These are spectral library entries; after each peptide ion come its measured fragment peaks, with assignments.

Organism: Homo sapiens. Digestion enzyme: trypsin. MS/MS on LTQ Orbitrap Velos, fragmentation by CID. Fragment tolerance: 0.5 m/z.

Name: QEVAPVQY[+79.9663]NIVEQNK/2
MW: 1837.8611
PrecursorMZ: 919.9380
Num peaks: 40
340.1 135 b3-NH3
500.2 112 y4-H2O
518.4 112 y4
612.9 102
617.4 119 y5
697.7 125
706.3 999 y11++
706.9 586
740.4 100
742.0 543 y12++
743.0 153
752.1 105 b7
753.5 102
791.7 121 y13++
810.4 109
831.5 97
832.4 135
843.7 180
844.4 198 y7
854.4 98
857.6 92
859.2 162
863.0 94
865.9 91
867.0 121
870.9 159
875.5 183
883.3 125
884.2 238
885.1 184
890.2 100
938.4 106
1087.4 188 y8
1198.5 207 y9-NH3
1273.5 97
1304.4 105 b11-NH3
1411.6 405 y11
1412.6 235 y11 M+1
1482.8 100 y12
1483.7 99 y12 M+1
Estimated confidence: near certain

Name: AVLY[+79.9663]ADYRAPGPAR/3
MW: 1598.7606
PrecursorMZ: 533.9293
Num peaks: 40
171.2 29 b2
221.1 91
222.0 58
294.9 29
362.9 23 y7++
369.2 49
370.1 65
444.4 227 y8++
445.2 27
445.9 20
453.2 89
454.2 26
470.1 26
471.1 70
472.1 74
473.4 27
477.4 254 y12+++
478.4 29
480.3 21
489.2 31
490.2 28
491.3 20
495.9 35
497.1 340 y5
498.2 109 y5 M+1
499.2 91
500.2 21
501.7 20
502.5 19
503.4 21
507.3 19
515.2 62
543.3 20
552.3 23 b9++
568.4 22 y6
659.0 207 y11++
659.9 34
713.4 61
715.6 999 y12++
716.4 213
Estimated confidence: near certain

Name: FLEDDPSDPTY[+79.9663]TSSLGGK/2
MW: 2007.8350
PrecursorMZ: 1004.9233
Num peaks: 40
461.3 44 y5
505.3 73 b4
548.4 76 y6
620.3 390 b5
621.3 77 b5 M+1
649.3 332 y7
650.4 98 y7 M+1
695.6 215 y13++
696.6 63
753.2 64
804.4 79 b7
892.4 129 y8
901.5 76 b8-H2O
919.4 470 b8
920.4 264 b8 M+1
921.4 44
970.0 132
978.5 51
1072.6 90 y10-H2O
1073.6 58
1090.5 999 y10
1091.5 667 y10 M+1
1092.5 226
1205.5 176 y11
1206.6 126 y11 M+1
1292.6 94 y12
1293.6 76 y12 M+1
1360.6 93 b11
1371.6 99 y13-H2O
1372.6 52
1389.7 946 y13
1390.7 619 y13 M+1
1391.7 234
1392.6 60
1504.7 73 y14
1505.8 59 y14 M+1
1506.6 77
1619.6 98 y15
1731.8 50
1749.7 67
Estimated confidence: near certain

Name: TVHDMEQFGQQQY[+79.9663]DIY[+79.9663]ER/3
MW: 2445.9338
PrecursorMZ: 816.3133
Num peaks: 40
547.3 900 y3
548.3 164 y3 M+1
565.1 311
574.0 157 y7++
598.3 197
620.7 187
629.1 300
630.0 211
638.0 470 y8++
642.6 217
660.4 262 y4
709.6 506
710.5 176
713.5 419 b6
715.5 179 b12++
722.0 184
730.3 371 y10++
731.0 229
775.4 999 y5
776.5 288 y5 M+1
780.5 175
781.5 202
784.0 445
841.5 505 b7
842.4 222 b7 M+1
894.6 186 b14++
950.9 187 b15++
988.4 599 b8
989.5 380 b8 M+1
990.5 170
1018.4 597 y6
1019.4 235 y6 M+1
1044.8 169
1045.6 354 b9
1046.7 160 b9 M+1
1093.9 245
1129.5 395
1173.5 331 y17++ or b10
1175.5 161
1258.4 171
Estimated confidence: very likely